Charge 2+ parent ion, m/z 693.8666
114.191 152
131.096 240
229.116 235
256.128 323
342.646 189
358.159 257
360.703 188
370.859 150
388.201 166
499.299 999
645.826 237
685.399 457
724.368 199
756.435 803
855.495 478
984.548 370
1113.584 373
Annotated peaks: 229.116 [VE internal]; 256.128 [b3-18]; 358.159 [VEE internal]; 499.299 [y5]; 685.399 [y7]; 756.435 [y8]; 984.548 [y10]; 1113.584 [y11]
ID: SSVEEVASVGPGIR
Match probability: 0.90
Modified residues: none; Chemical formula: C58H99N17O22; Mass error: +2.6 ppm; Cleavages seen: 5 of 13; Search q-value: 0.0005; Measured neutral mass: 1385.719 Da

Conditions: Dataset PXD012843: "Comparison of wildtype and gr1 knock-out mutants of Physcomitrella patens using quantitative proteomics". Derived from Physcomitrium patens. The study asks how loss of the plastid/mitochondrial glutathione reductase GR1 affects the moss proteome and redox balance. Wild-type background (redox sensor line) and gr1 knockout protonema were metabolically labelled with 15N and mixed, under low light or after 1 h of high light, with one label swap per light condition. Sample conditions: material: protonema; treatment: high light; time: 1 h; mixed genotypes: wild type background (plastid roGFP2 sensor line) and gr1 knockout. Digest: trypsin. Tandem mass spectra were obtained on Q Exactive by means of HCD fragmentation.